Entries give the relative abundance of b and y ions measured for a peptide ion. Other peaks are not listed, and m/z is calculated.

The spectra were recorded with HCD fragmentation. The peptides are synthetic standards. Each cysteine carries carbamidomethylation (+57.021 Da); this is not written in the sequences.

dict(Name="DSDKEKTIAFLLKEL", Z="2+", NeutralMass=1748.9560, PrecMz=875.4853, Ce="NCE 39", data=[(132.102, 21, "y1+"), (203.066, 27, "b2+"), (318.093, 11, "b3+"), (389.239, 100, "y3+"), (446.188, 25, "b4+"), (459.232, 7, "b8++"), (502.324, 13, "y4+"), (575.231, 74, "b5+"), (703.326, 22, "b6+"), (804.373, 16, "b7+"), (917.457, 26, "b8+"), (988.495, 13, "b9+"), (1135.563, 22, "b10+"), (1248.647, 18, "b11+")])

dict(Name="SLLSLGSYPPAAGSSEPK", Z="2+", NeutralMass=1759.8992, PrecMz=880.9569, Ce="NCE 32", data=[(147.113, 1, "y1+"), (201.123, 17, "b2+"), (244.166, 7, "y2+"), (314.207, 8, "b3+"), (401.239, 8, "b4+"), (460.240, 2, "y4+"), (470.740, 5, "y10++"), (514.324, 2, "b5+"), (547.272, 2, "y5+"), (571.345, 2, "b6+"), (604.294, 5, "y6+"), (658.377, 2, "b7+"), (675.331, 5, "y7+"), (746.368, 2, "y8+"), (821.440, 1, "b8+"), (843.421, 10, "y9+"), (940.473, 100, "y10+"), (1103.537, 12, "y11+"), (1190.569, 10, "y12+"), (1247.590, 26, "y13+"), (1360.674, 4, "y14+"), (1447.706, 3, "y15+")])

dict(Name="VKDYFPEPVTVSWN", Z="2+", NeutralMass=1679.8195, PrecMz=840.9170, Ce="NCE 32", data=[(133.061, 58, "y1+"), (228.171, 20, "b2+"), (319.140, 96, "y2+"), (343.198, 32, "b3+"), (406.172, 43, "y3+"), (488.742, 15, "b8++"), (505.241, 10, "y4+"), (506.261, 58, "b4+"), (538.277, 8, "b9++"), (588.800, 13, "b10++"), (606.288, 12, "y5+"), (653.329, 100, "b5+"), (750.382, 9, "b6+"), (802.409, 33, "y7+"), (879.425, 88, "b7+"), (976.477, 11, "b8+"), (1028.505, 22, "y9+"), (1075.546, 45, "b9+"), (1176.594, 33, "b10+"), (1275.662, 37, "b11+"), (1362.694, 41, "b12+")])

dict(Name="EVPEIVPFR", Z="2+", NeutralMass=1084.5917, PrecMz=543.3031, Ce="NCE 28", data=[(175.119, 1, "y1+"), (229.118, 3, "b2+"), (322.187, 1, "y2+"), (326.171, 1, "b3+"), (380.721, 1, "y6++"), (419.240, 10, "y3+"), (429.248, 100, "y7++"), (455.214, 1, "b4+"), (478.782, 1, "y8++"), (518.309, 7, "y4+"), (568.298, 1, "b5+"), (631.393, 12, "y5+"), (667.366, 1, "b6+"), (760.435, 5, "y6+"), (857.488, 15, "y7+")])

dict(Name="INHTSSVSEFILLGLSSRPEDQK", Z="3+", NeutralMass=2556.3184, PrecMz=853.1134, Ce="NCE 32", data=[(147.113, 13, "y1+"), (275.171, 24, "y2+"), (365.193, 25, "b3+"), (466.241, 12, "b4+"), (478.228, 13, "b9++"), (551.762, 25, "b10++"), (615.328, 9, "y11++"), (616.294, 18, "y5+"), (739.373, 10, "b7+"), (859.427, 15, "y7+"), (909.983, 12, "y16++"), (946.459, 33, "y8+"), (955.448, 33, "b9+"), (959.518, 9, "y17++"), (1003.034, 11, "y18++"), (1059.543, 24, "y9+"), (1097.073, 13, "y20++"), (1102.516, 45, "b10+"), (1116.564, 100, "y10+"), (1206.114, 9, "b22++"), (1215.600, 26, "b11+"), (1222.624, 7, "y22++"), (1229.648, 48, "y11+"), (1328.684, 12, "b12+"), (1342.733, 30, "y12+")])